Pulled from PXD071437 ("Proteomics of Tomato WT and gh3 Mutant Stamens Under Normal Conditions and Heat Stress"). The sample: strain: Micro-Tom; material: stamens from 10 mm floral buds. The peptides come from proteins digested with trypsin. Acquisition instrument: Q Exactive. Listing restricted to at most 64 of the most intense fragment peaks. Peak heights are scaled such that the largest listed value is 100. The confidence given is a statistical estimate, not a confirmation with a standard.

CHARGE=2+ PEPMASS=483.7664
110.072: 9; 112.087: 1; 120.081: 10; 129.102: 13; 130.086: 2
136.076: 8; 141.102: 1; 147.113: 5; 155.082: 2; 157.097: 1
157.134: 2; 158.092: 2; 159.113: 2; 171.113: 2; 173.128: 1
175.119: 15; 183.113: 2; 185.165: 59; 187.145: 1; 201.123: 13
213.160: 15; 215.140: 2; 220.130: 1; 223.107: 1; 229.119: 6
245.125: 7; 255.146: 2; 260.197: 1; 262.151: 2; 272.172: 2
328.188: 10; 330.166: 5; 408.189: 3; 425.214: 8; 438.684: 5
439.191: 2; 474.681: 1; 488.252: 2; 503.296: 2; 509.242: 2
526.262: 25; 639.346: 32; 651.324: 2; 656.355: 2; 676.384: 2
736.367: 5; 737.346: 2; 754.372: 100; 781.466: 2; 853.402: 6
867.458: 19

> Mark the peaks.
175.12 = y1 +R, 262.15 = y2 +S, 425.21 = y3 +Y, 526.26 = y4 +T, 639.35 = y5 +I, 754.37 = y6 +D, 867.46 = y7 +L, 213.16 = b2 +VL, 328.19 = b3 +D, 158.09 = y1-NH3, 245.13 = y2-NH3, 408.19 = y3-NH3, 736.37 = y6-H2O, 737.35 = y6-NH3, 185.17 = a2, 187.15 = int IT-CO, 201.12 = int LD-CO, 215.14 = int IT, 229.12 = int LD, 330.17 = int DIT, 112.09 = imm. R-NH3, 136.08 = imm. Y

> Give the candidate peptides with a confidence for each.
VLDITYSR - 0.99

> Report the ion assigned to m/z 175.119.
m/z 175.119 is identified as y1, representing the last residue (R), charge 1+.

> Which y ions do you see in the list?
y1, y2, y3, y4, y5, y6 and y7.

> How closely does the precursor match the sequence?
m/z (calc) = 483.7664; error = +0.1 ppm.